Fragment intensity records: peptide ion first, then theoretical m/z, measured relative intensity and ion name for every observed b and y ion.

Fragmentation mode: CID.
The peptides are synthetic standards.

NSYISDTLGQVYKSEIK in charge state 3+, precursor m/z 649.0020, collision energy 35
- 195.123, int 1 y_3^2+
- 202.082, int 3 b_2
- 260.197, int 3 y_2
- 365.146, int 19 b_3
- 384.219, int 1 y_6^2+
- 389.239, int 3 y_3
- 476.271, int 2 y_4
- 478.230, int 10 b_4
- 497.782, int 2 y_8^2+
- 526.293, int 6 y_9^2+
- 565.262, int 2 b_5
- 582.835, int 5 y_10^2+
- 604.366, int 4 y_5
- 633.359, int 6 y_11^2+
- 680.289, int 2 b_6
- 690.872, int 10 y_12^2+
- 734.388, int 70 y_13^2+
- 735.367, int 10 b_13^2+
- 767.430, int 6 y_6
- 778.883, int 1 b_14^2+
- 781.336, int 1 b_7
- 790.930, int 100 y_14^2+
- 843.404, int 3 b_15^2+
- 866.498, int 3 y_7
- 872.462, int 94 y_15^2+
- 894.420, int 1 b_8
- 899.947, int 3 b_16^2+
- 915.978, int 11 y_16^2+
- 951.442, int 2 b_9
- 1051.578, int 1 y_9
- 1341.632, int 1 b_12
- 1469.727, int 1 b_13

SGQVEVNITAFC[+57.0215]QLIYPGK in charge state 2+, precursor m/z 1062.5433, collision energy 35
- 301.187, int 14 y_3
- 372.188, int 3 b_4
- 464.250, int 81 y_4
- 501.230, int 6 b_5
- 563.292, int 1 y_9^2+
- 577.334, int 12 y_5
- 600.299, int 11 b_6
- 649.334, int 1 y_11^2+
- 690.419, int 6 y_6
- 714.342, int 6 b_7
- 812.432, int 2 y_14^2+
- 818.477, int 8 y_7
- 827.426, int 30 b_8
- 926.487, int 1 y_16^2+
- 928.473, int 16 b_9
- 978.508, int 36 y_8
- 990.517, int 3 y_17^2+
- 999.511, int 18 b_10
- 1125.576, int 52 y_9
- 1146.579, int 15 b_11
- 1196.613, int 42 y_10
- 1297.661, int 100 y_11
- 1306.610, int 7 b_12
- 1410.745, int 19 y_12
- 1434.668, int 5 b_13
- 1524.788, int 43 y_13
- 1547.752, int 15 b_14
- 1623.856, int 15 y_14
- 1660.836, int 71 b_15
- 1752.899, int 9 y_15
- 1823.900, int 71 b_16
- 1851.967, int 1 y_16
- 1920.952, int 1 b_17
- 1977.974, int 1 b_18
- 1980.026, int 1 y_17

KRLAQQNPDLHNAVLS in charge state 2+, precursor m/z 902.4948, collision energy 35
- 285.203, int 1 b_2
- 318.202, int 1 y_3
- 389.239, int 1 y_4
- 398.287, int 1 b_3
- 434.730, int 1 y_8^2+
- 469.325, int 1 b_4
- 483.256, int 1 y_9^2+
- 503.282, int 1 y_5
- 526.286, int 1 b_9^2+
- 582.828, int 1 b_10^2+
- 597.383, int 2 b_5
- 604.307, int 3 y_11^2+
- 640.341, int 3 y_6
- 651.357, int 6 b_11^2+
- 668.336, int 1 y_12^2+
- 703.855, int 1 y_13^2+
- 708.379, int 12 b_12^2+
- 725.442, int 4 b_6
- 743.897, int 28 b_13^2+
- 753.425, int 8 y_7
- 760.397, int 1 y_14^2+
- 793.432, int 81 b_14^2+
- 838.447, int 7 y_15^2+
- 839.485, int 12 b_7
- 849.974, int 100 b_15^2+
- 868.452, int 1 y_8
- 936.537, int 1 b_8
- 965.505, int 4 y_9
- 1051.564, int 27 b_9
- 1079.548, int 1 y_10
- 1164.648, int 9 b_10
- 1207.607, int 7 y_11
- 1301.707, int 6 b_11
- 1335.665, int 1 y_12
- 1406.702, int 1 y_13
- 1415.750, int 1 b_12
- 1486.787, int 1 b_13
- 1519.786, int 1 y_14

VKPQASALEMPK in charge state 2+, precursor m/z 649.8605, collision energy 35
- 228.171, int 5 b_2
- 244.166, int 3 y_2
- 306.179, int 1 b_6^2+
- 325.223, int 1 b_3
- 344.689, int 1 y_6^2+
- 375.206, int 4 y_3
- 388.205, int 1 y_7^2+
- 398.240, int 1 b_8^2+
- 423.723, int 1 y_8^2+
- 453.282, int 1 b_4
- 462.761, int 1 b_9^2+
- 487.752, int 1 y_9^2+
- 504.249, int 1 y_4
- 524.319, int 1 b_5
- 528.281, int 5 b_10^2+
- 536.279, int 100 y_10^2+
- 576.808, int 1 b_11^2+
- 600.326, int 10 y_11^2+
- 611.351, int 1 b_6
- 617.333, int 1 y_5
- 682.388, int 1 b_7
- 688.370, int 1 y_6
- 775.402, int 5 y_7
- 795.472, int 1 b_8
- 846.439, int 11 y_8
- 924.515, int 4 b_9
- 974.498, int 2 y_9
- 1055.555, int 5 b_10
- 1071.550, int 70 y_10
- 1152.608, int 1 b_11
- 1199.645, int 1 y_11

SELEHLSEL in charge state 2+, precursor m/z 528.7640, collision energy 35
- 217.082, int 40 b_2
- 261.145, int 10 y_2
- 330.166, int 9 b_3
- 348.177, int 8 y_3
- 355.179, int 1 b_6^2+
- 364.185, int 1 y_6^2+
- 398.695, int 25 b_7^2+
- 420.727, int 8 y_7^2+
- 459.209, int 6 b_4
- 461.261, int 7 y_4
- 463.217, int 73 b_8^2+
- 485.248, int 3 y_8^2+
- 596.267, int 13 b_5
- 598.320, int 12 y_5
- 709.352, int 34 b_6
- 727.362, int 15 y_6
- 796.384, int 57 b_7
- 840.446, int 68 y_7
- 925.426, int 100 b_8
- 969.489, int 1 y_8

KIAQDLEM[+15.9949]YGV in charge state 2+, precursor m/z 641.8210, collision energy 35
- 242.186, int 5 b_2
- 278.658, int 1 b_5^2+
- 313.223, int 14 b_3
- 335.200, int 1 b_6^2+
- 338.171, int 28 y_3
- 441.282, int 13 b_4
- 473.239, int 12 b_8^2+
- 485.206, int 25 y_4
- 554.771, int 44 b_9^2+
- 556.309, int 13 b_5
- 583.282, int 100 b_10^2+
- 614.249, int 24 y_5
- 669.393, int 31 b_6
- 727.333, int 6 y_6
- 798.436, int 34 b_7
- 842.360, int 12 y_7
- 945.471, int 67 b_8
- 970.419, int 14 y_8
- 1041.456, int 12 y_9
- 1108.534, int 33 b_9
- 1154.540, int 1 y_10
- 1165.556, int 9 b_10